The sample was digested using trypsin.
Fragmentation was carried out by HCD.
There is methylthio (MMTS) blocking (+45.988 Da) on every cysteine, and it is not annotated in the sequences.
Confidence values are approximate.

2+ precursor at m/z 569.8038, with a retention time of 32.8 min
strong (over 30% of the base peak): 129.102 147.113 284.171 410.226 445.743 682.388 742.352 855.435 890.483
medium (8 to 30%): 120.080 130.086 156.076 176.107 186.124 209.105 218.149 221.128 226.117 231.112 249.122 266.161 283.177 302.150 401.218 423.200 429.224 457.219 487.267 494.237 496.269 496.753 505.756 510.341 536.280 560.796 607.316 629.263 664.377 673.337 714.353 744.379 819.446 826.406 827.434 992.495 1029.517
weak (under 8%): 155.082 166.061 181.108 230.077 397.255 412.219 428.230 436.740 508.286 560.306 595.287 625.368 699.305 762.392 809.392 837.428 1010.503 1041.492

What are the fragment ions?
y1+ +K	147.113
y2+ +H	284.171
y3+ +I	397.255
y4+ +I	510.341
y5+ +D	625.368
y6+ +G	682.388
y7+ +H	819.446
y7++	410.226
y8+ +A	890.483
y8++	445.743
y9++ +T	496.269
b2+ +FT	249.122
b4+ +AH	457.219
b6+ +GD	629.263
b7+ +I	742.352
b8+ +I	855.435
b9+ +H	992.495
b9++	496.753
y1-H2O+	129.102
y1-NH3+	130.086
y2-H2O+	266.161
y6-H2O+	664.377
y7-H2O++	401.218
y8-H2O++	436.740
y9-H2O++	487.267
b2-H2O+	231.112
b3-H2O+	302.150
b8-H2O+	837.428
a2+	221.128
a4+	429.224
a7+	714.353
a8+	827.434
precursor-H2O++	560.796
internal AH-CO	181.108
internal AH	209.105
internal HGDI	423.200
imm F	120.080

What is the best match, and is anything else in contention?
FTAHGDIIHK 99%

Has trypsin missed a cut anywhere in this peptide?
Zero.

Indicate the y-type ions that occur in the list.
y1, y2, y3, y4, y5, y6, y7, y8 and y9.

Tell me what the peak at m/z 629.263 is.
The peak at m/z 629.263 belongs to b6+, i.e. the first 6 residues (FTAHGD), charge 1+.